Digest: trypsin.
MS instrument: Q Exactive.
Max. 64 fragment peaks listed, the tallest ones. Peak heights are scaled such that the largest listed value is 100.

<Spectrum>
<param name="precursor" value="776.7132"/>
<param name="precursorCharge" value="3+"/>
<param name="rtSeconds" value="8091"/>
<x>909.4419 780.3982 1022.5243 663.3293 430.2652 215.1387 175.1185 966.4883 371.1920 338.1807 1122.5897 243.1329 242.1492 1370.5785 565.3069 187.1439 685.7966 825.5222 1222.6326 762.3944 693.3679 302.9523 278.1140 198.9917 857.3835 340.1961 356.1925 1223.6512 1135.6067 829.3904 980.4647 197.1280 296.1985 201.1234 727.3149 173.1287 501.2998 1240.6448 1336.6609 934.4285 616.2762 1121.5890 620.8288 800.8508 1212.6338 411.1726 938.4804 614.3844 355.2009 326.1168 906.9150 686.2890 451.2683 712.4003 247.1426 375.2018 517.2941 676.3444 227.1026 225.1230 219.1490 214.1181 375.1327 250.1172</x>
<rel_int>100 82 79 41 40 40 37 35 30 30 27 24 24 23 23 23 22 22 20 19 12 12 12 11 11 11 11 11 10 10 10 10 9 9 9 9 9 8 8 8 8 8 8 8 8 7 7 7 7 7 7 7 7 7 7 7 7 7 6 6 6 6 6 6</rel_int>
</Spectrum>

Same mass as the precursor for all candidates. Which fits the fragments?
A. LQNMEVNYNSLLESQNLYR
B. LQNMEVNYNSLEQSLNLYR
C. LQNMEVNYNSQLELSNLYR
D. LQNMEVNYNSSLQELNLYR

Best fit: A

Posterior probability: 99%
Ions assigned: {"175.1185": "y1", "338.1807": "y2", "451.2683": "y3", "565.3069": "y4", "693.3679": "y5", "780.3982": "y6", "909.4419": "y7", "1022.5243": "y8", "1135.6067": "y9", "1222.6326": "y10", "242.1492": "b2", "356.1925": "b3", "616.2762": "b5", "829.3904": "b7", "676.3444": "y5-NH3", "762.3944": "y6-H2O", "225.1230": "b2-NH3", "173.1287": "internal SL-CO", "201.1234": "internal SL", "214.1181": "internal VN", "215.1387": "internal LE-CO", "243.1329": "internal LE", "250.1172": "internal NY-CO", "278.1140": "internal NY", "375.1327": "internal NME"}